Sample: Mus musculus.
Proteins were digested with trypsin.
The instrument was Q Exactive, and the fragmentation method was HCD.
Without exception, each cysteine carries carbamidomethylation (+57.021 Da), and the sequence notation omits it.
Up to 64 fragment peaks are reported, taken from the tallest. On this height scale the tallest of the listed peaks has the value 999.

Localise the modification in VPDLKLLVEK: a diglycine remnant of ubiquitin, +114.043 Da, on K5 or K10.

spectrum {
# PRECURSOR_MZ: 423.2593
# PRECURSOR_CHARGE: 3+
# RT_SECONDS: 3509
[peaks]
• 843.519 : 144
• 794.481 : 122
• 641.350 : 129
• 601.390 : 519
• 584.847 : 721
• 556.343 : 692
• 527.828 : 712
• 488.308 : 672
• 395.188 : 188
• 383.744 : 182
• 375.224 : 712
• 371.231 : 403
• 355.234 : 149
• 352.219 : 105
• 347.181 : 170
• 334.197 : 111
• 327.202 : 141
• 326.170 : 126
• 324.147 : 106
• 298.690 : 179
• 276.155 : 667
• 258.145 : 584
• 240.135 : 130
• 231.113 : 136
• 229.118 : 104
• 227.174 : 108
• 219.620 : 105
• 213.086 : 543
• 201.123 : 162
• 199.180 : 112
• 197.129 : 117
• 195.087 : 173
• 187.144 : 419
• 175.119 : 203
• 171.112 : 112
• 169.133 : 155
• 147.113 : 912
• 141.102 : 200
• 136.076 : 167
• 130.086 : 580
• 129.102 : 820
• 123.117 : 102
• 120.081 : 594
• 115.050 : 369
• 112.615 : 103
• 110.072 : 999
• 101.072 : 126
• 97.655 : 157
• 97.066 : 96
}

Localized to K5: VPDLK[+114.0429]LLVEK. y_1 at 147.113, y_3 at 375.224 and y_4 at 488.308 can be matched with the modification on K5, but not with it on K10.

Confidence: secure, 99%
Annotated peaks: 129.102 [y_1-H2O] | 130.086 [y_1-NH3] | 147.113 [y_1] | 169.133 [a_2] | 197.129 [b_2] | 258.145 [y_2-H2O] | 276.155 [y_2] | 326.170 [internal PDL] | 334.197 [b_5(2+)] | 375.224 [y_3] | 488.308 [y_4] | 584.847 [y_9(2+)] | 601.390 [y_5] | 794.481 [internal PDLK[+114.0429]LL] | 843.519 [y_6]